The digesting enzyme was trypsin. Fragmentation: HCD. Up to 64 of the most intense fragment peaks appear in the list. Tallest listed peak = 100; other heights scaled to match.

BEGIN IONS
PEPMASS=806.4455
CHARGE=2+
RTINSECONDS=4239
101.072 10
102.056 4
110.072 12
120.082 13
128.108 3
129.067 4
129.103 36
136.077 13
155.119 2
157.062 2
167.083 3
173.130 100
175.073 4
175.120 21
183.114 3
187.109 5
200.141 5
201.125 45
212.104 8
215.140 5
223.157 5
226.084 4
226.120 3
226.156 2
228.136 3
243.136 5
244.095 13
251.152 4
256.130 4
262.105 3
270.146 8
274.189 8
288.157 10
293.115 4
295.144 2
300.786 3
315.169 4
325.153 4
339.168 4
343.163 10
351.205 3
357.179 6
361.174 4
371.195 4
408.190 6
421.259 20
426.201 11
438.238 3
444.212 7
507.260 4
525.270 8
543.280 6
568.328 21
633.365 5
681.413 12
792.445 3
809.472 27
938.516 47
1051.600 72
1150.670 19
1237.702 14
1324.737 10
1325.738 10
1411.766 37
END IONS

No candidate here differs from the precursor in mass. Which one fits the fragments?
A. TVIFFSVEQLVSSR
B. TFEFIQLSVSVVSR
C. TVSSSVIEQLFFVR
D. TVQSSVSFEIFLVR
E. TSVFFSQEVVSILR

The answer is C. Series b and y, matched ions: 3 for A, 1 for B, 14 for C, 4 for D and 3 for E.

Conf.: secure
Marked peaks: 101.072 (Q immonium), 102.056 (E immonium), 120.082 (F immonium), 157.062 (SS-H2O internal), 173.130 (a2), 175.073 (SS internal), 175.120 (y1), 183.114 (b2-H2O), 187.109 (VS internal), 201.125 (b2), 215.140 (IE-CO internal), 243.136 (IE internal), 244.095 (SSS-H2O internal), 262.105 (SSS internal), 270.146 (b3-H2O), 274.189 (y2), 288.157 (b3), 295.144 (FF internal), 357.179 (b4-H2O), 361.174 (VSSS internal), 371.195 (IEQ internal), 421.259 (y3), 444.212 (b5-H2O), 543.280 (b6-H2O), 568.328 (y4), 681.413 (y5), 792.445 (y6-NH3), 809.472 (y6), 938.516 (y7), 1051.600 (y8), 1150.670 (y9), 1237.702 (y10), 1324.737 (y11), 1325.738 (y11 iso1), 1411.766 (y12)